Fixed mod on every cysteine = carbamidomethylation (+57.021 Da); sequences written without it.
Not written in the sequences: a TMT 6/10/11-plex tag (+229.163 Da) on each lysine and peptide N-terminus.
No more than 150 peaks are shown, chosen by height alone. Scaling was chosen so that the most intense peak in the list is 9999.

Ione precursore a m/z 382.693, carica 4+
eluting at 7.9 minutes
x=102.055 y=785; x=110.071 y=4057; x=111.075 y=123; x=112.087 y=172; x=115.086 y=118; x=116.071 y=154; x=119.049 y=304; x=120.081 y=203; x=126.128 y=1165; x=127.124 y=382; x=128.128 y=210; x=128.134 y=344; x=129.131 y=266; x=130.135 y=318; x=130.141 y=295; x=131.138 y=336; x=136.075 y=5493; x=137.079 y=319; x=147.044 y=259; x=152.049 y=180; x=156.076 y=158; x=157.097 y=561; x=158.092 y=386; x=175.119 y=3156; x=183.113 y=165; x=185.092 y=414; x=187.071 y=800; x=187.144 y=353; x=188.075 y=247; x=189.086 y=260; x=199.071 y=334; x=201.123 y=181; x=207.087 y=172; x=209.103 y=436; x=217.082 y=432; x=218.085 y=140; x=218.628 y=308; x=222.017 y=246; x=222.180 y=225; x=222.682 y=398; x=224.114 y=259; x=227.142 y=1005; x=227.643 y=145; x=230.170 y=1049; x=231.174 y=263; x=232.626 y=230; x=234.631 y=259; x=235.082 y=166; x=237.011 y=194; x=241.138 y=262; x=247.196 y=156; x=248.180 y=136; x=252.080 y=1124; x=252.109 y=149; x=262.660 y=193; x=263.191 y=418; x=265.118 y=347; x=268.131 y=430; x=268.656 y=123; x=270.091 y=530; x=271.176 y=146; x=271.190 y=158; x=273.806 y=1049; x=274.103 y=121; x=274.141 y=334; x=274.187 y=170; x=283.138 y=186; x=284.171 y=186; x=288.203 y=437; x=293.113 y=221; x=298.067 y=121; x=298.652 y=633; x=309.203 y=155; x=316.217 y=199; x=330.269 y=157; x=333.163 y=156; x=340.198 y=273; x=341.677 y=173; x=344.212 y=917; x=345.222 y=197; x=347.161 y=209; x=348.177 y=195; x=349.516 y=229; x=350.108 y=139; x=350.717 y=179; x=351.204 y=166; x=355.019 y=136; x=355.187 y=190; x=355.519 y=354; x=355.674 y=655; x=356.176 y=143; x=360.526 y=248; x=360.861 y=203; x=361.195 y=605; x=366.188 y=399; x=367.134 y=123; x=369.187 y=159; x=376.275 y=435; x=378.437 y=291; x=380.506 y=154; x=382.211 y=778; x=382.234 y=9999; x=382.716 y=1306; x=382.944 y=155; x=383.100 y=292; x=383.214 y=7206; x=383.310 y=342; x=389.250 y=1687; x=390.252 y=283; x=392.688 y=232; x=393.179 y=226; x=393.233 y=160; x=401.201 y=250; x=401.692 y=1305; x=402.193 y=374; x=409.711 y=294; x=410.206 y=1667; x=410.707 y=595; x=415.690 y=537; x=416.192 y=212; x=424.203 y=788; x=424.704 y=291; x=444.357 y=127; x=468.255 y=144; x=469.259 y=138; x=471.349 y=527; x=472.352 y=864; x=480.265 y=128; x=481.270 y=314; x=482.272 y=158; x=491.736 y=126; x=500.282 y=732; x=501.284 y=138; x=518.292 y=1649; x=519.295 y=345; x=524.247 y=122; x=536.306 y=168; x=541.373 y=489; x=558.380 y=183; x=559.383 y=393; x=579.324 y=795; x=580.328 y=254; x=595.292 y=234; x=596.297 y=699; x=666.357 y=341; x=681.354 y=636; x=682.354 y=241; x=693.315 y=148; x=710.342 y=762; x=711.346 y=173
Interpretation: NHDNHYETIR
Reliability: firm
Mods: only the fixed ones
Calculated monoisotopic mass: 1526.7429 Da
Explained intensity: 42%
Cleavages seen: 9 of 9
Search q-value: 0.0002
Precursor neutral mass: 1526.743 Da
Stretches of unproven order: none
Marked peaks: 102.055 -> imm E, 110.071 -> imm H, 111.075 -> imm H isotope, 112.087 -> imm R-NH3, 126.128 -> tag reporter, 127.124 -> tag reporter, 128.128 -> tag reporter, 128.134 -> tag reporter, 129.131 -> tag reporter, 130.135 -> tag reporter, 130.141 -> tag reporter, 131.138 -> tag reporter, 136.075 -> imm Y, 137.079 -> imm Y isotope, 158.092 -> y1-NH3, 175.119 -> y1, 224.114 -> int. NH-CO, 230.170 -> whole tag, 231.174 -> whole tag isotope, 232.626 -> b2-NH3++, 241.138 -> b2++, 252.109 -> int. NH, 265.118 -> int. YE-CO, 271.176 -> y2-NH3, 283.138 -> b5+++, 288.203 -> y2, 293.113 -> int. YE, 298.652 -> b3++, 316.217 -> a1, 344.212 -> b1, 347.161 -> b4-NH3++, 355.674 -> b4++, 356.176 -> b4++ isotope, 367.134 -> int. HDN, 378.437 -> parent-NH3++++, 380.506 -> b7+++, 389.250 -> y3, 390.252 -> y3 isotope, 401.201 -> y6-NH3++, 409.711 -> y6++, 415.690 -> b5-NH3++, 416.192 -> b5-NH3++ isotope, 424.203 -> b5++, 424.704 -> b5++ isotope, 481.270 -> b2, 482.272 -> b2 isotope, 500.282 -> y4-H2O, 501.284 -> y4-H2O isotope, 518.292 -> y4, 519.295 -> y4 isotope, 524.247 -> y8++, 596.297 -> b3, 681.354 -> y5, 682.354 -> y5 isotope, 693.315 -> b4-NH3, 710.342 -> b4, 711.346 -> b4 isotope

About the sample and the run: Species sampled: Oceanidesulfovibrio marinus. Proteins were cut into peptides with trypsin. The measurements used Q Exactive Plus as the mass spectrometer and HCD for fragmentation.